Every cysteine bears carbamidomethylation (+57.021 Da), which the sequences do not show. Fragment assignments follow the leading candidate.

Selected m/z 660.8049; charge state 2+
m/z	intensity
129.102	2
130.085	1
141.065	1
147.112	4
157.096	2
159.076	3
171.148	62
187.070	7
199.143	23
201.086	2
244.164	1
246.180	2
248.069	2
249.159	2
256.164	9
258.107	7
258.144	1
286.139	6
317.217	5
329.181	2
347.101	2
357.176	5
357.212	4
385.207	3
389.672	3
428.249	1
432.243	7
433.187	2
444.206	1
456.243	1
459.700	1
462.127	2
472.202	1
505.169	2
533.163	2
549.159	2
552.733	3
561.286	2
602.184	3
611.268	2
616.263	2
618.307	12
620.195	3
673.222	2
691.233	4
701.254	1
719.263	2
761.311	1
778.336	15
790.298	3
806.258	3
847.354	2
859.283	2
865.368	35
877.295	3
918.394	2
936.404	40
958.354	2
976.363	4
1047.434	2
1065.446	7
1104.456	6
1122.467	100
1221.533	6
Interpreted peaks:
147.112 → y1 +K
246.180 → y2 +V
317.217 → y3 +A
432.243 → y4 +D
561.286 → y5 +E
618.307 → y6 +G
778.336 → y7 +C
389.672 → y7(2+)
865.368 → y8 +S
433.187 → y8(2+)
936.404 → y9 +A
1065.446 → y10 +E
1122.467 → y11 +G
1221.533 → y12 +V
611.268 → y12(2+)
199.143 → b2 +VV
256.164 → b3 +G
385.207 → b4 +E
456.243 → b5 +A
129.102 → y1-H2O
130.085 → y1-NH3
761.311 → y7-NH3
847.354 → y8-H2O
918.394 → y9-H2O
459.700 → y9-H2O(2+)
1047.434 → y10-H2O
1104.456 → y11-H2O
552.733 → y11-H2O(2+)
171.148 → a2
357.212 → a4
428.249 → a5
141.065 → AS-H2O internal
157.096 → VG internal
159.076 → AS internal
187.070 → GE internal
201.086 → EA internal
248.069 → SC internal
258.107 → GEA internal
286.139 → VGE internal
347.101 → CGE internal
357.176 → VGEA internal
462.127 → CGED internal
Proposed sequence: VVGEASCGEDAVK [99%]
Monoisotopic mass: 1319.6027 Da
Share of listed intensity explained: 89%
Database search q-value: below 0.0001
Observed mass: 1319.595 Da
Residues the ladder does not order: none

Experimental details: The protease used was trypsin. Run on Orbitrap Fusion Lumos, fragmented with HCD.